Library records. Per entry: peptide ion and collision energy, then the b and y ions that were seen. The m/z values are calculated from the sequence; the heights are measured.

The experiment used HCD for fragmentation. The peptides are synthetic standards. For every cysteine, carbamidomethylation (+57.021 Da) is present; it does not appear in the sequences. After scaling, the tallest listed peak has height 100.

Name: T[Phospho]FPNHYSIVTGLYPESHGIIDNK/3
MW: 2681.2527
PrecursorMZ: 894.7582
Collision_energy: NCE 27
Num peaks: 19
147.113 6 y1
261.156 28 y2
376.183 7 y3
489.267 8 y4
555.283 61 y10²⁺
636.815 29 y11²⁺
659.372 11 y6
772.391 7 y14²⁺
796.431 7 y7
821.925 5 y15²⁺
883.463 6 y8
921.983 5 y17²⁺
1003.515 5 y18²⁺
1012.506 5 y9
1072.045 6 y19²⁺
1109.559 100 y10
1177.592 10 y21²⁺
1272.622 16 y11
1297.561 5 b11

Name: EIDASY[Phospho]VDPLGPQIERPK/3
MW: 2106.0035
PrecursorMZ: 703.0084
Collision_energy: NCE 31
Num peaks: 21
147.113 21 y1
243.134 20 b2
244.166 18 y2
358.161 13 b3
400.267 9 y3
434.256 28 y7²⁺
462.767 44 y8²⁺
529.309 21 y4
567.835 100 y10²⁺
625.349 27 y11²⁺
642.393 22 y5
674.883 24 y12²⁺
770.452 8 y6
796.398 30 y13²⁺
839.914 46 y14²⁺
867.505 44 y7
875.432 27 y15²⁺
924.526 67 y8
932.946 43 y16²⁺
1134.663 60 y10
1249.690 8 y11

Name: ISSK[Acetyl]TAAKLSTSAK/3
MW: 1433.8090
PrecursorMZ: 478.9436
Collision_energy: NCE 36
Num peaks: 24
147.113 39 y1
201.123 25 b2
218.150 24 y2
305.182 22 y3
367.724 4 y7²⁺
403.243 2 y8²⁺
406.230 18 y4
415.243 2 b8²⁺
438.761 7 y9²⁺
489.285 20 y10²⁺
493.262 50 y5
565.824 6 b11²⁺
574.338 41 y11²⁺
606.346 55 y6
609.340 8 b12²⁺
617.854 49 y12²⁺
630.346 1 b6
661.370 92 y13²⁺
734.441 35 y7
805.478 56 y8
829.478 10 b8
876.515 77 y9
977.563 100 y10
1147.668 7 y11

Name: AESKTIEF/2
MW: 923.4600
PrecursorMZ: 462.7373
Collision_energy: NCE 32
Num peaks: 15
166.086 100 y1
201.087 28 b2
259.134 2 b5²⁺
288.119 14 b3
295.129 13 y2
315.676 26 b6²⁺
362.697 6 y6²⁺
408.213 2 y3
416.214 10 b4
517.262 39 b5
630.346 8 b6
637.356 4 y5
724.388 24 y6
759.388 6 b7
853.430 2 y7

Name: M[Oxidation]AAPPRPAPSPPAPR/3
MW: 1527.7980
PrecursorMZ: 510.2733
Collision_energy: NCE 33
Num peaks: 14
175.119 1 y1
219.080 21 b2
269.161 7 y5²⁺
290.117 10 b3
440.262 7 y4
523.299 3 y10²⁺
537.314 7 y5
571.825 8 y11²⁺
620.352 100 y12²⁺
624.346 2 y6
655.870 34 y13²⁺
691.389 13 y14²⁺
721.399 2 y7
889.489 5 y9

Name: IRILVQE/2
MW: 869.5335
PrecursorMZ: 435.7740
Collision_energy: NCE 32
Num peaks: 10
148.060 37 y1
248.684 3 b4²⁺
270.192 14 b2
276.119 7 y2
298.218 2 b5²⁺
383.277 20 b3
496.361 100 b4
595.429 98 b5
723.488 23 b6
757.457 8 y6

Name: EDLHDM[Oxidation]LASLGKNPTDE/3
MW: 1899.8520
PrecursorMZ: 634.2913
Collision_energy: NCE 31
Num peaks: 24
148.060 85 y1
245.077 21 b2
263.087 51 y2
364.135 5 y3
379.145 11 b6²⁺
435.687 15 b7²⁺
437.219 10 y8²⁺
461.188 51 y4
471.205 7 b8²⁺
495.220 7 b4
514.721 11 b9²⁺
575.231 24 y5
610.247 9 b5
703.326 12 y6
720.843 10 b13²⁺
757.282 45 b6
760.347 100 y7
870.366 34 b7
873.431 16 y8
877.407 8 b16²⁺
941.403 18 b8
960.463 41 y9
1028.435 13 b9
1031.500 5 y10

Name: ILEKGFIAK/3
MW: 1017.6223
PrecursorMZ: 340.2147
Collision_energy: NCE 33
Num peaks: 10
147.113 100 y1
218.150 79 y2
227.175 6 b2
331.234 20 y3
332.213 7 y6²⁺
478.302 14 y4
535.324 62 y5
663.419 41 y6
688.403 8 b6
792.461 22 y7

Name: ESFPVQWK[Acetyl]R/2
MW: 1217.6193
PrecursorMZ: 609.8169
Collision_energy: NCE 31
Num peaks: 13
175.119 7 y1
217.082 8 b2
330.185 1 y4²⁺
345.224 6 y2
364.150 1 b3
379.719 1 y5²⁺
428.245 59 y6²⁺
501.780 18 y7²⁺
531.304 23 y3
659.362 47 y4
758.431 21 y5
855.484 100 y6
1002.552 6 y7

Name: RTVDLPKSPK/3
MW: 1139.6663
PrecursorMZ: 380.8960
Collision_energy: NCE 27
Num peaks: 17
147.113 5 y1
236.629 2 b4²⁺
244.166 7 y2
258.156 2 b2
278.676 27 y5²⁺
331.198 11 y3
335.218 17 y6²⁺
357.224 7 b3
449.261 8 b8²⁺
459.293 7 y4
472.251 100 b4
497.788 4 b9²⁺
556.345 38 y5
585.336 26 b5
669.429 1 y6
810.483 2 b7
897.515 1 b8